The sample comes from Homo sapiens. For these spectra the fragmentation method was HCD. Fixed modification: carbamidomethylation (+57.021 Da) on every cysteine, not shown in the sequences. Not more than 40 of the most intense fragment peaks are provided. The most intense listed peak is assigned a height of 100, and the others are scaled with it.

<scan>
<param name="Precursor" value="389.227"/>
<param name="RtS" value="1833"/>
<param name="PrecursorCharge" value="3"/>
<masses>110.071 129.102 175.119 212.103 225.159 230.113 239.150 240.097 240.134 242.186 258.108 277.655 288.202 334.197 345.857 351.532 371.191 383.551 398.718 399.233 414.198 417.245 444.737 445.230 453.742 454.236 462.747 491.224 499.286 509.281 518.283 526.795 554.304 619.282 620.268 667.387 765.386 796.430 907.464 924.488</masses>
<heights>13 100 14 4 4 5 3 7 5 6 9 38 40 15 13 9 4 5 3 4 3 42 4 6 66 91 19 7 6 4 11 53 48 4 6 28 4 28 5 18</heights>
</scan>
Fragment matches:
175.119 → y1
288.202 → y2
417.245 → y3
554.304 → y4
277.655 → y4^2
667.387 → y5
334.197 → y5^2
796.430 → y6
398.718 → y6^2
924.488 → y7
462.747 → y7^2
526.795 → y8^2
351.532 → y8^3
242.186 → b2
499.286 → b4
399.233 → y3-H2O
907.464 → y7-NH3
453.742 → y7-H2O^2
454.236 → y7-NH3^2
518.283 → y8-NH3^2
225.159 → b2-NH3
383.551 → prec-NH3^3
230.113 → int. QE-CO
240.097 → int. QE-H2O
258.108 → int. QE
371.191 → int. QEI
110.071 → immonium H
Candidate: LKQEIHELR - 99%
Molecular formula: C51H88N16O15; Monoisotopic mass: 1164.6615 Da; Intensity explained: 78%; Order not shown by the fragments: none